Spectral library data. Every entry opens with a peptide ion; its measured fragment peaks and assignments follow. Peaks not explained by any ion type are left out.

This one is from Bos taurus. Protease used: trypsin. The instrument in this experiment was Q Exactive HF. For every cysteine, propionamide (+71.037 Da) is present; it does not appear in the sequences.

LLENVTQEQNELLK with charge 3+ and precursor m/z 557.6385
129.102 77% y(1)-H2O
130.086 62% y(1)-NH3
147.113 100% y(1)
199.181 53% a(2)
227.176 40% b(2)
470.262 33% b(4)
492.257 37% y(8)-H2O²⁺
569.328 30% b(5)
616.371 52% y(5)
744.427 59% y(6)
873.475 56% y(7)
984.498 38% y(8)-NH3
Confidence in the match: firm